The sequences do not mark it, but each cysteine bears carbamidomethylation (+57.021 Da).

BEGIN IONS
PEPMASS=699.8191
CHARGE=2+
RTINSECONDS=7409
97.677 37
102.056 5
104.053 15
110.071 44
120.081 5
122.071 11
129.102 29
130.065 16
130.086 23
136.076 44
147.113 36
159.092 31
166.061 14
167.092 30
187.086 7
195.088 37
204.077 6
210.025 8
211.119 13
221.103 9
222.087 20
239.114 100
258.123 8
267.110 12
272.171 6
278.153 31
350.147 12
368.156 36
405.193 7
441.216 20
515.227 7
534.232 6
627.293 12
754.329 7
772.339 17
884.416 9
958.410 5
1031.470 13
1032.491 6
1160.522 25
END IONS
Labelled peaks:
* 147.113 = y1 +K
* 278.153 = y2 +M
* 441.216 = y3 +Y
* 627.293 = y4 +W
* 884.416 = y6 +WA
* 1031.470 = y7 +F
* 1160.522 = y8 +E
* 239.114 = b2 +TH
* 368.156 = b3 +E
* 515.227 = b4 +F
* 772.339 = b6 +WA
* 958.410 = b7 +W
* 129.102 = y1-H2O
* 130.086 = y1-NH3
* 221.103 = b2-H2O
* 350.147 = b3-H2O
* 754.329 = b6-H2O
* 211.119 = a2
* 258.123 = WA internal
* 267.110 = HE internal
* 405.193 = FWA internal
* 534.232 = EFWA internal
* 102.056 = immonium E
* 104.053 = immonium M
* 110.071 = immonium H
* 120.081 = immonium F
* 136.076 = immonium Y
* 159.092 = immonium W
Sequence: THEFWAWYMK (0.99)
Mods: none | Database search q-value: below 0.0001 | Protein: Uncharacterized protein (LtaPh_2807600, A0A640KKH6) | Protein positions: 145-154 | Taxon: Leishmania tarentolae

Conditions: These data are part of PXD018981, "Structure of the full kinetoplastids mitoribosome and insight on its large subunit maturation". The study's record names Leishmania tarentolae and Trypanosoma cruzi cruzi. The peptides result from digestion with trypsin. The instrument was Q Exactive, and the fragmentation method was HCD.